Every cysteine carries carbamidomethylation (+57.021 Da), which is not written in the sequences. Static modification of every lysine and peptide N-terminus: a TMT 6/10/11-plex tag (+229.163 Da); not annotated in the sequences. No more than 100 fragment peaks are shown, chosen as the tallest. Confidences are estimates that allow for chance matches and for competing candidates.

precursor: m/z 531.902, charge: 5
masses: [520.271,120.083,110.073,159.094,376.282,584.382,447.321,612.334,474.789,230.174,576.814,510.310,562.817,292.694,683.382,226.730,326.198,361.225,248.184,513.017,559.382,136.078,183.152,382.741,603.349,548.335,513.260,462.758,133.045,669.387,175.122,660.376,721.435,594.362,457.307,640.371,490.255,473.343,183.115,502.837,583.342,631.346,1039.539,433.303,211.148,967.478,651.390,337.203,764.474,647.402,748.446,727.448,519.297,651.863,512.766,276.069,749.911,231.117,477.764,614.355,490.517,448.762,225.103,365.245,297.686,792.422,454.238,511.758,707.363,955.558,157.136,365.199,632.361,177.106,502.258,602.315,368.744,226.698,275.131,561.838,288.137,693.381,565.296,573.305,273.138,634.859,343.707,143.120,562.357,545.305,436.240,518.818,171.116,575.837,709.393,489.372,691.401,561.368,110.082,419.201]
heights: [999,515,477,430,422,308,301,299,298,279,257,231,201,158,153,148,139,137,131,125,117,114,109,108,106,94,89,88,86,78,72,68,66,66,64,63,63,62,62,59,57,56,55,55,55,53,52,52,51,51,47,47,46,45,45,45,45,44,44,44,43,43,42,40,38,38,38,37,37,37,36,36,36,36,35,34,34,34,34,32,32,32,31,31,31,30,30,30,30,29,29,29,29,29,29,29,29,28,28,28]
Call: LNHGLCDIAINWAGGLHHAK, confident, 99%
PTMs: only the fixed ones
Chemical formula: C113[13C]8H189N33[15N]2O30S
Monoisotopic mass: 2654.4269 Da
Bonds covered: 16 of 19
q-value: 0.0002
Stretches of unproven order: L1-N2, G14-L16
Matched peaks: [(110.073, "imm(H)"), (133.045, "imm(C(cam))"), (143.120, "internal GL-CO"), (159.094, "imm(W)"), (171.116, "internal GL"), (230.174, "intact tag"), (275.131, "internal HH"), (276.069, "internal CD"), (292.694, "y3++"), (297.686, "b3++"), (326.198, "b4++"), (361.225, "y4++"), (365.199, "internal GGLH"), (376.282, "y1"), (382.741, "b5++"), (447.321, "y2"), (454.238, "b6-NH3++"), (457.307, "b2"), (462.758, "b6++"), (474.789, "y7++"), (510.310, "y8++"), (511.758, "b7-NH3++"), (520.271, "b7++"), (576.814, "b8++"), (584.382, "y3"), (594.362, "b3"), (603.349, "y9++"), (612.334, "b9++"), (631.346, "y15+++"), (651.390, "b4"), (651.863, "y10-NH3++"), (660.376, "y10++"), (721.435, "y4"), (764.474, "b5"), (1039.539, "b7")]

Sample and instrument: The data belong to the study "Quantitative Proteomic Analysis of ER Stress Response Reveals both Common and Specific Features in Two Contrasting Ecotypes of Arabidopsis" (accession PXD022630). The sample originates from Arabidopsis thaliana. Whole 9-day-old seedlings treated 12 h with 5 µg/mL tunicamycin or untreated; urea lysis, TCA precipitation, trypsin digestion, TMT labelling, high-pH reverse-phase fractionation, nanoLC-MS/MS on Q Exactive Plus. Experimental condition: material: whole seedlings. For digestion, trypsin was used. Fragmentation type: HCD.